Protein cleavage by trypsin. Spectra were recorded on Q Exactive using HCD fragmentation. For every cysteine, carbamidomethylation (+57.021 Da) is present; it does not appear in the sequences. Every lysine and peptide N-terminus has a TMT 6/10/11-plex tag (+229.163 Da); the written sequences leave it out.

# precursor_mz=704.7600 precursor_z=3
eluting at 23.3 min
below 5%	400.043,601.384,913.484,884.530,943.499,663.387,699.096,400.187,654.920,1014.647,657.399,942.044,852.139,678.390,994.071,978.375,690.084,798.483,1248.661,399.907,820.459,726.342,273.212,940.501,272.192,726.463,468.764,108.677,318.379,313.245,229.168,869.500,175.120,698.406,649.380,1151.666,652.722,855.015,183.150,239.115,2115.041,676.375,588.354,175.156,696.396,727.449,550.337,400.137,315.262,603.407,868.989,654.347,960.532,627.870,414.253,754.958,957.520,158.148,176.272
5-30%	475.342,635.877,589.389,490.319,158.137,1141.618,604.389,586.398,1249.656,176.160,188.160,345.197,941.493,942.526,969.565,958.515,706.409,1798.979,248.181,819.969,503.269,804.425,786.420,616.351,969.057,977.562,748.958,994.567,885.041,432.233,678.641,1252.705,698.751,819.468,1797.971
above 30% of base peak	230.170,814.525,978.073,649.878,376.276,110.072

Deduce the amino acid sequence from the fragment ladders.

The neutral mass of the precursor (m/z 704.7600, 3+) is 2111.258 Da.

The y ladder begins at 19.018 (water plus a proton) and is read from the C-terminus:
y1 376.276: +357.258 = K(+229.16)
y2 475.342: +99.066 = V
y3 604.389: +129.047 = E
y5 814.525: +210.136 = possibly L/I + P (order not shown)
Delta mass, final y ion to intact peptide (MH+): 1297.74 = an unassigned stretch

b series (read from the N-terminus; start 1.007, a proton):
b1 345.197: +344.190 = D with the terminal +229.16
b2 432.233: +87.036 = S
b3 503.269: +71.036 = A
b4 616.351: +113.082 = L/I
b6 804.425: +188.074 = possibly G + M, or S + T (order not shown)
b7 941.493: +137.068 = H

From b 941.493, y 814.525 and the neutral mass: 357.25 = K(+229.16)

These steps get as far as DSAL(188.074 Da)HK(210.136 Da)EVK, leaving the gaps open. L is written for L/I.

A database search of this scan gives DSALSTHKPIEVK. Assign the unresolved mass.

ST weighs 188.080, for the gap of 188.074.
PI weighs 210.137, for the gap of 210.136.
The whole peptide comes to 2111.256 Da, against 2111.258 measured.

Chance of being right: 0.99
Matched peaks: 110.072 is imm(H) | 230.170 is whole tag | 345.197 is b1 | 376.276 is y1 | 432.233 is b2 | 475.342 is y2 | 503.269 is b3 | 586.398 is y6 2+ | 588.354 is a4 | 604.389 is y3 | 616.351 is b4 | 649.878 is b8 2+ | 654.920 is y7 2+ | 698.406 is b9 2+ | 698.751 is parent-H2O 3+ | 699.096 is parent-NH3 3+ | 748.958 is y9 2+ | 754.958 is b10 2+ | 786.420 is b6-H2O | 804.425 is b6 | 814.525 is y5 | 819.468 is b11 2+ | 819.969 is b11 2+ iso1 | 868.989 is b12 2+ | 884.530 is y12 2+ | 941.493 is b7